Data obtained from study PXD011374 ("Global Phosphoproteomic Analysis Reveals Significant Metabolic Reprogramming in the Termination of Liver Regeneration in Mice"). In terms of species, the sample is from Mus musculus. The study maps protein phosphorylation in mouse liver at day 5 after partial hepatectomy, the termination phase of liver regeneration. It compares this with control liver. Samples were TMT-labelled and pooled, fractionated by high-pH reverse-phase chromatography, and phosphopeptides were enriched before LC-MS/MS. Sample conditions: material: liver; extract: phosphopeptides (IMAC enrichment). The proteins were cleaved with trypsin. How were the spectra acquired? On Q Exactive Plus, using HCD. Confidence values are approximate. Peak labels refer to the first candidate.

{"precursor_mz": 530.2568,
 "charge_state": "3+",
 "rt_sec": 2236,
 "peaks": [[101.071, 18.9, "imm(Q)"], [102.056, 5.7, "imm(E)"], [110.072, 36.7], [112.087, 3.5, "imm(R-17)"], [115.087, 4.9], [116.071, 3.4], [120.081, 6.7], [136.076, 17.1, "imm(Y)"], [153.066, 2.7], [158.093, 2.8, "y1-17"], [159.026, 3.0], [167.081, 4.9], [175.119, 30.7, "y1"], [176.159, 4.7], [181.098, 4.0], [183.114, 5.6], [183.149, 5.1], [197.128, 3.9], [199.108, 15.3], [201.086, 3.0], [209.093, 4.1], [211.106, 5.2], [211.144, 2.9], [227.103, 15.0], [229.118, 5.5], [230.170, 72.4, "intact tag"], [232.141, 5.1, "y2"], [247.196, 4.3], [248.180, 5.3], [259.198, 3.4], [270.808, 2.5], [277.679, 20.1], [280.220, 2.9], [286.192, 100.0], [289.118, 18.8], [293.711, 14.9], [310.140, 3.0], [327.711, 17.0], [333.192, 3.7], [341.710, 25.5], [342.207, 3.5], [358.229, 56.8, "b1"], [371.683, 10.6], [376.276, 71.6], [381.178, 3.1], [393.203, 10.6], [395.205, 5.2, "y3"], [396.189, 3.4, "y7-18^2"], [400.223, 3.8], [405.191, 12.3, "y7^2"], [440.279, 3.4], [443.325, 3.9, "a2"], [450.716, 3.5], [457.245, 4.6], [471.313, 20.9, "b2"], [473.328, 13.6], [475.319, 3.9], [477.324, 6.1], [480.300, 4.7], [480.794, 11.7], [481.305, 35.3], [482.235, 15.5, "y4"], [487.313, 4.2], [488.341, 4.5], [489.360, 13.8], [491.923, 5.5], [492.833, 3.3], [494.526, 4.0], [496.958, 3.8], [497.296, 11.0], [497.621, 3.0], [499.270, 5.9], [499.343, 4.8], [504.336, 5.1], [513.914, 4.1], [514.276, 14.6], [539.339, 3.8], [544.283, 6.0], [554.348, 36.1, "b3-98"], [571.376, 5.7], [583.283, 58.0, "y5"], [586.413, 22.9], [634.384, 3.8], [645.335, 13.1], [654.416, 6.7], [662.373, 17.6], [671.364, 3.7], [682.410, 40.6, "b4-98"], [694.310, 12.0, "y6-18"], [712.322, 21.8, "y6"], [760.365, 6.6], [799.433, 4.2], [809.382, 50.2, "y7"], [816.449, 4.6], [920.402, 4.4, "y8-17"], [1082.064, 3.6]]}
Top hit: [TMT6plex]-QLT[Phospho]QPETSYGR (99%)
Modified residues: a TMT 6/10/11-plex tag on the N-terminus and phosphorylation on T3
Monoisotopic mass: 1587.7497 Da
Precursor error: -0.7 ppm
Intensity explained: 40%
Bonds covered: 9 of 10
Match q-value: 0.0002
Neutral mass: 1587.749 Da
Residues the ladder does not order: T3-Q4